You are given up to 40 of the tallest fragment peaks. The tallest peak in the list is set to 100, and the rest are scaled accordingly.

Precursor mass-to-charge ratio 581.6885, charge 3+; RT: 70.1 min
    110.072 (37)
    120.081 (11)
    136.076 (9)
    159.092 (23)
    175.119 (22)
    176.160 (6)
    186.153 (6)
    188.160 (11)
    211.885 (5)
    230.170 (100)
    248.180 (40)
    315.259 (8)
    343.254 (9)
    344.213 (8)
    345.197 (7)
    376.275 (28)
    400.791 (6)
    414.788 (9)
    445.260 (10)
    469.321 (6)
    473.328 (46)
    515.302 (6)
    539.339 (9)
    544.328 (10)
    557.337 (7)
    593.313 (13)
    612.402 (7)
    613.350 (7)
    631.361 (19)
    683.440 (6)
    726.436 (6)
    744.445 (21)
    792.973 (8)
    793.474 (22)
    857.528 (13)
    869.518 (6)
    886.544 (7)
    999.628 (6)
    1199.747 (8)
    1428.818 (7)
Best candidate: [TMT6plex]-NTVSLIWARPK[TMT6plex] (prob. 99%)
Explained intensity: 56%
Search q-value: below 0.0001
Protein match: Titin (TTN, A0A5F5PKC5)
Measured neutral mass: 1742.044 Da
Order taken from the database: W7-R9
Assigned peaks:
159.092 imm. W
230.170 tag ion
344.213 b1
376.275 y1
445.260 b2
473.328 y2
544.328 b3
612.402 y3-NH3
613.350 b4-H2O
631.361 b4
683.440 y4-NH3
726.436 b5-H2O
744.445 b5
857.528 b6
869.518 y5-NH3
886.544 y5
999.628 y6
1199.747 y8

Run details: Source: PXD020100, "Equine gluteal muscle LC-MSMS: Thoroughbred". Derived from Equus caballus. Recorded for this sample: strain: Thoroughbred; material: gluteus medius muscle; mixed groups: 5 RER-susceptible and 5 control horses in one TMT11 multiplex. For digestion, trypsin was used. The mass spectrometer used for acquisition was Q Exactive HF.